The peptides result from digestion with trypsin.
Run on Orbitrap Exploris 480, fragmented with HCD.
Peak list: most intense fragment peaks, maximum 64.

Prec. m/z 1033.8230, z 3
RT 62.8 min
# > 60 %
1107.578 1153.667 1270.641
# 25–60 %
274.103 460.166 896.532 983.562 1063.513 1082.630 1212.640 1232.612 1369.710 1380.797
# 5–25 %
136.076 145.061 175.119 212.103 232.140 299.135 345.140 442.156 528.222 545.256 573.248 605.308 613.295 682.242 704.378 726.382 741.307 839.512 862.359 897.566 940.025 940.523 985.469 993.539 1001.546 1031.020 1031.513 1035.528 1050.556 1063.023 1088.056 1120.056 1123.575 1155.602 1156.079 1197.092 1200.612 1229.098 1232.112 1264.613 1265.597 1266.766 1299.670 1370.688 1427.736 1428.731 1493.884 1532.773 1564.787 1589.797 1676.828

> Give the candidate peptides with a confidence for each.
SGEADIAM[+15.9949]AIGVEQM[+15.9949]HQSPNPTVVEMIGR
Conf.: 0.99

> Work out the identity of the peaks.
175.119 -> y1; 232.140 -> y2; 605.308 -> y5; 704.378 -> y6; 1001.546 -> y9; 1212.640 -> y11; 1299.670 -> y12; 1427.736 -> y13; 1564.787 -> y14; 145.061 -> b2; 274.103 -> b3; 345.140 -> b4; 460.166 -> b5; 573.248 -> b6; 862.359 -> b9; 442.156 -> b5-H2O; 545.256 -> a6; 299.135 -> internal SPN; 1428.731 -> y13 iso1

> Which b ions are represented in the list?
b2, b3, b4, b5, b6 and b9.

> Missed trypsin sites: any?
Zero missed sites.

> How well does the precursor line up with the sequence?
Error 0.0 ppm vs. calculated m/z 1033.8230.

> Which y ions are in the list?
y1, y2, y5, y6, y9, y11, y12, y13 and y14.